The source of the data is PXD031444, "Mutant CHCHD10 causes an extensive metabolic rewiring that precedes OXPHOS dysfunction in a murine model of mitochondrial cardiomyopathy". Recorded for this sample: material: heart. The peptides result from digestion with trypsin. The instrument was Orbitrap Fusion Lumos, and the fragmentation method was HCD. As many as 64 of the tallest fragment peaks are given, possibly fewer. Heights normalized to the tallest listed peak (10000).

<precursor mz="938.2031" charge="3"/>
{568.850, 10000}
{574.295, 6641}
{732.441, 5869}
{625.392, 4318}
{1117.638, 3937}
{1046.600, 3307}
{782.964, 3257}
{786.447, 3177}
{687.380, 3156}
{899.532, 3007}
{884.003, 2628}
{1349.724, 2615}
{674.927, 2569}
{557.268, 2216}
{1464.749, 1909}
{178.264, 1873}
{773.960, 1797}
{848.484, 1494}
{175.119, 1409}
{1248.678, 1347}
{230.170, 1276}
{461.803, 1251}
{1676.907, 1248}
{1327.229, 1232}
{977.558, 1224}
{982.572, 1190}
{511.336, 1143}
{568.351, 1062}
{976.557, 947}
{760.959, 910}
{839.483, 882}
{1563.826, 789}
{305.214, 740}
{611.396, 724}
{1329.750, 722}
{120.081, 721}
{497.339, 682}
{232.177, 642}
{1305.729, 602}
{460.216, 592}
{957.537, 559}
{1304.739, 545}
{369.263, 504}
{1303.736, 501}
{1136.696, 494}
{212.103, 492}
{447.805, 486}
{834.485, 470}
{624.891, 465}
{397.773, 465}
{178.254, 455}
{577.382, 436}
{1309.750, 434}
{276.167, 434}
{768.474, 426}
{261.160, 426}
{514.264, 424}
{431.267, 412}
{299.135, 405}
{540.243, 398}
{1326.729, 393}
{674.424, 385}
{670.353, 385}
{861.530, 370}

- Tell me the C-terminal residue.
  R = arginine.

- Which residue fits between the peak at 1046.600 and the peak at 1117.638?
  Difference 71.038, in line with alanine (A) (residue mass 71.037).

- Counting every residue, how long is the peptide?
  Length: 20 residues.

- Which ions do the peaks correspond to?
  - 175.12: y1 +R
- 276.17: y2 +T
- 574.30: y5 +PNS
- 687.38: y6 +I
- 786.45: y7 +V
- 899.53: y8 +L
- 1046.60: y9 +F
- 1117.64: y10 +A
- 1248.68: y11 +M
- 1349.72: y12 +T
- 1464.75: y13 +D
- 1563.83: y14 +V
- 1676.91: y15 +L
- 369.26: b1^2+ +(tmtpro)-K(tmtpro)
- 397.77: b2^2+ +G
- 461.80: b3^2+ +Q
- 511.34: b4^2+ +V
- 1136.70: b5 +D
- 568.85: b5^2+
- 625.39: b6^2+ +L
- 674.93: b7^2+ +V
- 732.44: b8^2+ +D
- 782.96: b9^2+ +T
- 848.48: b10^2+ +M
- 884.00: b11^2+ +A
- 957.54: b12^2+ +F
- 460.22: y4-NH3
- 557.27: y5-NH3
- 670.35: y6-NH3
- 773.96: b9-H2O^2+
- 839.48: b10-H2O^2+
- 212.10: PN internal
- 261.16: FL internal
- 299.14: PNS internal
- 431.27: AFLV internal
- 120.08: imm F
- 305.21: cleaved tag

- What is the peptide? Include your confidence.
  (tmtpro)-K(tmtpro)GQVDLVDTMAFLVIPNSTR
Certainty: 0.99
Close rivals: none